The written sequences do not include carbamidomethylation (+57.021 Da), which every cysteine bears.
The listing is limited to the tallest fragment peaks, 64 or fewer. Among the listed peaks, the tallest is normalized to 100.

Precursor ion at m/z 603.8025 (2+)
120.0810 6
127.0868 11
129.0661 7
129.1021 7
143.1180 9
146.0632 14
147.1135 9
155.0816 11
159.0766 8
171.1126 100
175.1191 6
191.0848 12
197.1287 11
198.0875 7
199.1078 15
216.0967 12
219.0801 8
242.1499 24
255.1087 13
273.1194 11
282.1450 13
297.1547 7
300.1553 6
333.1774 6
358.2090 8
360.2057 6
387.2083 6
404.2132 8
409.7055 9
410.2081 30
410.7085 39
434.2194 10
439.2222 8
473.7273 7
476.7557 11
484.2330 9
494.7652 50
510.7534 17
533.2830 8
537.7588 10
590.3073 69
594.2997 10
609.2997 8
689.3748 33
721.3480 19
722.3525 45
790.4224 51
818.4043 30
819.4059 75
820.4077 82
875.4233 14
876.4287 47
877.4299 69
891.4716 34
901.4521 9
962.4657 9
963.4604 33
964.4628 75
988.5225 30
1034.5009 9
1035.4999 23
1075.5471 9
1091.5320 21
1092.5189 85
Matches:
#1 MSPTTVGVVCR: 99%
Mods: only the fixed ones
Theoretical neutral mass: 1205.5897 Da
Error: +0.6 ppm
Backbone bonds with an ion: 9 of 10
Taxon: Rattus norvegicus
Precursor neutral mass: 1205.590 Da
Cleavage: one end was not made by the enzyme
Peak assignments:
mz,ion
175.12,y1
434.22,y3
533.28,y4
590.31,y5
689.37,y6
790.42,y7
891.47,y8
988.52,y9
494.77,y9 2+
1075.55,y10
219.08,b2
191.08,a2
282.15,internal PTT-H2O
300.16,internal PTT

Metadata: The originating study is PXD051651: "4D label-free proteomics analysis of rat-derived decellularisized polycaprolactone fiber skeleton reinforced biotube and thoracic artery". The sample was taken from Rattus norvegicus. Sample conditions: material: decellularized polycaprolactone fiber reinforced biotube. Digested with trypsin. Fragmentation: HCD; instrument: Orbitrap Fusion.